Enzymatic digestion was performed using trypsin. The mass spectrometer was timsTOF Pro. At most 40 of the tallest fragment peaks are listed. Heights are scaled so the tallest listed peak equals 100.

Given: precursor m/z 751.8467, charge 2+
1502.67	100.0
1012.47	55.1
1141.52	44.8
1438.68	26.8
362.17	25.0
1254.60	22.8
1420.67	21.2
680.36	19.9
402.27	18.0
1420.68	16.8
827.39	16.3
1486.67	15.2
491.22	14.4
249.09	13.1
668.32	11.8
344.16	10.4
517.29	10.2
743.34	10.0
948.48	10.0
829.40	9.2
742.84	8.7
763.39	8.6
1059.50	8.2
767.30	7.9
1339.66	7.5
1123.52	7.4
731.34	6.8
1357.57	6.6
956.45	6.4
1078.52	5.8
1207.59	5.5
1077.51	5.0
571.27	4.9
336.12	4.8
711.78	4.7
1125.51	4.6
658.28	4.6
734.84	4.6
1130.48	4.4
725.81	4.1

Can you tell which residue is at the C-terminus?
K (lysine).

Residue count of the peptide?
The peptide has 13 residues.

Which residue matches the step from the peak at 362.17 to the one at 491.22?
gap=129.05; residue=glutamate (E); residue mass=129.04

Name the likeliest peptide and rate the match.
{"M(ox)TIEGQM(ox)YDGVVK": 0.99}

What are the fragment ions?
y4 (402.27); y5 (517.29); y6 (680.36); y7 (827.39); y9 (1012.47); y10 (1141.52); y10 2+ (571.27); y11 (1254.60); b2 (249.09); b3 (362.17); b4 (491.22); y7-CH4SO (763.39); y9-CH4SO (948.48); y10-CH4SO (1077.51); y10-H2O (1123.52); b3-H2O (344.16); b6-H2O (658.28); parent-H2O 2+ (742.84); parent-NH3 2+ (743.34); parent (1502.67); internal-YDG (336.12); y10-CH4SO M+1 (1078.52)

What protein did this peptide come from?
Inter-alpha-trypsin inhibitor heavy chain H3 isoform X1 (LOC106583443, A0A1S3P657, Salmo salar), residues 81 to 93.

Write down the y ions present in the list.
y4, y5, y6, y7, y9, y10 and y11.

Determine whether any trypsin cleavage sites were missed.
It has none.

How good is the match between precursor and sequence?
The m/z calculates to 751.8469, so the error is -0.3 ppm.